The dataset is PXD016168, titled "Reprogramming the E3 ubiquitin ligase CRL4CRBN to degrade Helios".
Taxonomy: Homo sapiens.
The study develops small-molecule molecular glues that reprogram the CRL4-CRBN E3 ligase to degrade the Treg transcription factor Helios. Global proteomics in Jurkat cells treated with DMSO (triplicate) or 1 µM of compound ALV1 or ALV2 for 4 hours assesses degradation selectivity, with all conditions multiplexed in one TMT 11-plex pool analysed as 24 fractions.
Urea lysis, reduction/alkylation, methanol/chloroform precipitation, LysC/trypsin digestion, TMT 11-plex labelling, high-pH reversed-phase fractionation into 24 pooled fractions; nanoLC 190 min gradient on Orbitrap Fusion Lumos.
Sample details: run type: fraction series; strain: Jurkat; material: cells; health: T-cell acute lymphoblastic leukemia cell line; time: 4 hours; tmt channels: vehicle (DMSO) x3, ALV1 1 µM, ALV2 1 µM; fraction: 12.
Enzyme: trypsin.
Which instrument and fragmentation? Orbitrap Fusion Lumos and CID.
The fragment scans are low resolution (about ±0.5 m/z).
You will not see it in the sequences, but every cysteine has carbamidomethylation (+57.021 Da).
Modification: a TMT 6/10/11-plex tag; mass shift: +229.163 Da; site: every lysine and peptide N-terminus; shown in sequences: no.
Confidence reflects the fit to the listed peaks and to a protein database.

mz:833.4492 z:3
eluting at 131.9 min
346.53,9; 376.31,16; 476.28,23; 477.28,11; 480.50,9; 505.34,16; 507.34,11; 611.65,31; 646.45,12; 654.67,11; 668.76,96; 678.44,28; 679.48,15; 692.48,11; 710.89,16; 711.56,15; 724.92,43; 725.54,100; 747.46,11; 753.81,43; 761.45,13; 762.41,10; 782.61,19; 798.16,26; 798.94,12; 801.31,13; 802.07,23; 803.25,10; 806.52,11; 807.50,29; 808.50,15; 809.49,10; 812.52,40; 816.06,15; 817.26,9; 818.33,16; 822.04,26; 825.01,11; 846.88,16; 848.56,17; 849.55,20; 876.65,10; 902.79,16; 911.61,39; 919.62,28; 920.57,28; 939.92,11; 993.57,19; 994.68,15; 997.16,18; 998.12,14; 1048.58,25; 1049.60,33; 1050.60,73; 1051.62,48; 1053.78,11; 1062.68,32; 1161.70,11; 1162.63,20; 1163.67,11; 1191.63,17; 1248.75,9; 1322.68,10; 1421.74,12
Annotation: 376.31 -> y1, 507.34 -> y2, 678.44 -> y4, 807.50 -> y5, 993.57 -> y7, 1050.60 -> y8, 761.45 -> y12²⁺, 692.48 -> b4, 876.65 -> b6, 611.65 -> b9²⁺, 668.76 -> b10²⁺, 724.92 -> b11²⁺, 753.81 -> b12²⁺, 939.92 -> b16²⁺, 679.48 -> y4 isotope, 808.50 -> y5 isotope, 994.68 -> y7 isotope, 1051.62 -> y8 isotope
Potential peptides: {"VLLHIATEDNIGGEEGNMK": "confident, 99%"}
PTMs: only the fixed ones | Molecular formula: C102[13C]8H182N26[15N]2O35S | Theoretical neutral mass: 2497.3252 Da | Precursor mass error: +0.2 ppm | Matched intensity: 38% | Bonds covered: 12 of 18 | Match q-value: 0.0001 | Protein: Antizyme inhibitor 1 (AZIN1, O14977) | Observed mass: 2497.326 Da | Order not shown by the fragments: V1-H4, I5-A6, E8-D9, G13-E14